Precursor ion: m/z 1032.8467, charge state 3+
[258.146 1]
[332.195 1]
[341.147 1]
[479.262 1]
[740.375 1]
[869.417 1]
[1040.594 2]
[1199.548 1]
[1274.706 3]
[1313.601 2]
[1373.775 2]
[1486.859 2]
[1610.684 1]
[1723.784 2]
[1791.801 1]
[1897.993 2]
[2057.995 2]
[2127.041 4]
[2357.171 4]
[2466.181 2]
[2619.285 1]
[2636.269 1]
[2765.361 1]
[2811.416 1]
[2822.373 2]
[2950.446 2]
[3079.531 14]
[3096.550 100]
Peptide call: (+57.02)-EVLAGRPLFPHVLC(+57.02)HNC(+57.02)AVEFNFGQK (confidence 70%)
Identified fragments: 332.195 (y_3), 479.262 (y_4), 740.375 (y_6), 869.417 (y_7), 1199.548 (y_10), 1313.601 (y_11), 1610.684 (y_13), 1723.784 (y_14), 2811.416 (y_24), 1040.594 (b_9), 1274.706 (b_11), 1373.775 (b_12), 1486.859 (b_13), 1897.993 (b_16), 2357.171 (b_20), 2765.361 (b_23), 2822.373 (b_24), 2950.446 (b_25), 258.146 (a_2), 3096.550 (parent)

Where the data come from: Species: Homo sapiens. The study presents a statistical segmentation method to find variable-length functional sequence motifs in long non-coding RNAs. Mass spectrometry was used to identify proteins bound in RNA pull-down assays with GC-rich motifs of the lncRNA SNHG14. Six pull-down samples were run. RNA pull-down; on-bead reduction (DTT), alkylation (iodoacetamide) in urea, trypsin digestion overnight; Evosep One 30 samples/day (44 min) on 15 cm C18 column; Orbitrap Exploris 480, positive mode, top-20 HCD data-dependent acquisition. Proteins were digested with trypsin. Note that the instrument was Orbitrap Exploris 480. Peaks come from MaxQuant's processed lists, in which most multiply charged fragments are given as 1+.